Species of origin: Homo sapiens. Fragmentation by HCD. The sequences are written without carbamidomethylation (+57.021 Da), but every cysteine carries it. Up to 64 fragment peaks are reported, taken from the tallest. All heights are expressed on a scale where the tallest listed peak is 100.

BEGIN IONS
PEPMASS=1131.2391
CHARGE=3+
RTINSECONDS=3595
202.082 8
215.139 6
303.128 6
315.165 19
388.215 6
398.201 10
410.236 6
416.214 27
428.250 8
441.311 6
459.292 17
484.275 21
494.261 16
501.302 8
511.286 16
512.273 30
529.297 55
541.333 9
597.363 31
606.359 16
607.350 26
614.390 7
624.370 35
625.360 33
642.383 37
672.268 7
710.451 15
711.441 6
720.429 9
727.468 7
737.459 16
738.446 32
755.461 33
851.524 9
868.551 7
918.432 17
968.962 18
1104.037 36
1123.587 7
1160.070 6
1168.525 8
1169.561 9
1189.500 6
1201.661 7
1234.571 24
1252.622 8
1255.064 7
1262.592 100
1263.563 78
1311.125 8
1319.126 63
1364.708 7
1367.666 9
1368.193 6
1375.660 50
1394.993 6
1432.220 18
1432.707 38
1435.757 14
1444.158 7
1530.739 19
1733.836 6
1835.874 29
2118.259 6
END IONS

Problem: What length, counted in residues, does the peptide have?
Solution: 30 residues.

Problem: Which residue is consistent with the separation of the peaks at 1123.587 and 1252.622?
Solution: Taking the difference yields 129.035, in agreement with glutamate (E), residue mass 129.043.

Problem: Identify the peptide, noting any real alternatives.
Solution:
* LTSNLLLIGMEGNVTPAHYDEQQNFFAQIK, 99%

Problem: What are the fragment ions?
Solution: 459.292 = y4; 606.359 = y5; 1123.587 = y9; 1252.622 = y10; 1367.666 = y11; 1530.739 = y12; 1835.874 = y15; 918.432 = y15(2+); 968.962 = y16(2+); 1104.037 = y19(2+); 1262.592 = y22(2+); 1319.126 = y23(2+); 1375.660 = y24(2+); 1432.220 = y25(2+); 215.139 = b2; 416.214 = b4; 529.297 = b5; 642.383 = b6; 755.461 = b7; 868.551 = b8; 398.201 = b4-H2O; 511.286 = b5-H2O; 512.273 = b5-NH3; 624.370 = b6-H2O; 625.360 = b6-NH3; 737.459 = b7-H2O; 738.446 = b7-NH3; 851.524 = b8-NH3; 1311.125 = b24-H2O(2+); 501.302 = a5; 614.390 = a6; 727.468 = a7; 202.082 = internal SN; 303.128 = internal TSN; 315.165 = internal SNL; 428.250 = internal SNLL

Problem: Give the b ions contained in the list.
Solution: b2, b4, b5, b6, b7 and b8.

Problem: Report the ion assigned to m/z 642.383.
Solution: You are looking at b6 at m/z 642.383, which corresponds to the first 6 residues (LTSNLL), charge 1+.

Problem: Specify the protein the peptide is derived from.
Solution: Hypoxia-inducible factor 1-alpha inhibitor (HIF1AN, Q9NWT6), residues 182 to 211.